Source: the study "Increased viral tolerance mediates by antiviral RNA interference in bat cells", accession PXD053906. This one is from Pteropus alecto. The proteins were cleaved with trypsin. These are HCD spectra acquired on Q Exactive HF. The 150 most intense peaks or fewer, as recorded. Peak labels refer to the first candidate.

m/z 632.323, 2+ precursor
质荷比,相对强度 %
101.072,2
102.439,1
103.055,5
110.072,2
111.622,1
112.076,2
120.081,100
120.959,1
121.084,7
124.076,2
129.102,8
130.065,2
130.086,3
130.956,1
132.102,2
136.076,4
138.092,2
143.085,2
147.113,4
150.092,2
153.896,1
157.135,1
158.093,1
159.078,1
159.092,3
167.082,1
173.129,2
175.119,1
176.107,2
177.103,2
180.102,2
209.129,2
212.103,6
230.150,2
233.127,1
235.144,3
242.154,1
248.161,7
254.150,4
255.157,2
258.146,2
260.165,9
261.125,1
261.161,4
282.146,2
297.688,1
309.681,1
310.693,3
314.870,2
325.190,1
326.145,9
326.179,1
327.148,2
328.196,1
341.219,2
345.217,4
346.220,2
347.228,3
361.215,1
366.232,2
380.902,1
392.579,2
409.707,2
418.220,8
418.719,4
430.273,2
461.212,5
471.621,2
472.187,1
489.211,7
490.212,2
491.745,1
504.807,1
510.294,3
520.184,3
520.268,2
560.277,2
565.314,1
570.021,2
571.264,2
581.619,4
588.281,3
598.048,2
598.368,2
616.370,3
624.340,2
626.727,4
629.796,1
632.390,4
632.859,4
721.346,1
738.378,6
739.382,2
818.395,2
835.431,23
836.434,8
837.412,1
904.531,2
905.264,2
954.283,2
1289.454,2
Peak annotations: y1 +K at 147.113; y2 +T at 248.161; y3 +V at 347.228; y4 +Y at 510.294; y5 +N at 624.340; y6 +N at 738.378; y7 +P at 835.431; y7 2+ at 418.220; b3 +(pyro)-QGL at 282.146; y1-H2O at 129.102; y1-NH3 at 130.086; y2-H2O at 230.150; y6-NH3 at 721.346; y7-NH3 2+ at 409.707; a3 at 254.150; int. PN at 212.103; int. LF at 261.161; int. PNN at 326.145; int. PNNY at 489.211; int. PNNYV at 588.281; immonium Q at 101.072; immonium F at 120.081; immonium Y at 136.076; immonium F isotope at 121.084; int. PNN isotope at 327.148; y7 2+ isotope at 418.719; int. PNNY isotope at 490.212; y6 isotope at 739.382; y7 isotope at 836.434
Top candidate: (pyro)-QGLFPNNYVTK
Confidence: very high
Monoisotopic mass: 1262.6295 Da | Explained intensity: 61% | Source protein: Myosin-Ie (PAL_GLEAN10023424, L5K4J5) | Protein positions: 350-360 | Species: Pteropus alecto